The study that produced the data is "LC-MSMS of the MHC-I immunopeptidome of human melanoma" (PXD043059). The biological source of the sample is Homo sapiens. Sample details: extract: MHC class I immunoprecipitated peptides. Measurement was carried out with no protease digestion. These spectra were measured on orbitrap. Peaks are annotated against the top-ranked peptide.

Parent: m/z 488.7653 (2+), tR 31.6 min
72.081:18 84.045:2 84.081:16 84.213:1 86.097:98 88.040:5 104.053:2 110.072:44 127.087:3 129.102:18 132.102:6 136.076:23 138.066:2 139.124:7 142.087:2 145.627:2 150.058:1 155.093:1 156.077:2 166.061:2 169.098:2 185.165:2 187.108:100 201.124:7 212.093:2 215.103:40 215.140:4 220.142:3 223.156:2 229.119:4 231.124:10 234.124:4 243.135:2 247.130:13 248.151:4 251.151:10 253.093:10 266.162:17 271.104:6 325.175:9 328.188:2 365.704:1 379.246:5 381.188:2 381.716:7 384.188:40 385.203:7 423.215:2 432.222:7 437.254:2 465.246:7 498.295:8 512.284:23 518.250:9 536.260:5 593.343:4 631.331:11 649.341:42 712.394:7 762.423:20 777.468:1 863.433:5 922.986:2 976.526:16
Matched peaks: 132.102 [y1 +L] | 247.130 [y2 +D] | 384.188 [y3 +H] | 512.284 [y4 +K] | 649.341 [y5 +H] | 325.175 [y5^2+] | 762.423 [y6 +I] | 381.716 [y6^2+] | 215.103 [b2 +DV] | 328.188 [b3 +I] | 465.246 [b4 +H] | 593.343 [b5 +K] | 365.704 [b6^2+ +H] | 423.215 [b7^2+ +D] | 229.119 [y2-18] | 631.331 [y5-18] | 712.394 [b6-18] | 88.040 [a1] | 187.108 [a2] | 437.254 [a4] | 976.526 [p] | 223.156 [int IH-28] | 251.151 [int IH] | 253.093 [int HD] | 266.162 [int HK] | 379.246 [int IHK] | 381.188 [int KHD] | 518.250 [int HKHD] | 72.081 [immonium V] | 84.081 [immonium K-17] | 86.097 [immonium L/I] | 110.072 [immonium H]
Proposed sequence: DVIHKHDL (confidence 99%)
Mods: none
Molecular formula: C43H69N13O13
Theoretical neutral mass: 975.5138 Da
Intensity explained: 80%
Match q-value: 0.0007
Protein's organism: Homo sapiens
Measured neutral mass: 975.516 Da
Stretches of unproven order: D1-V2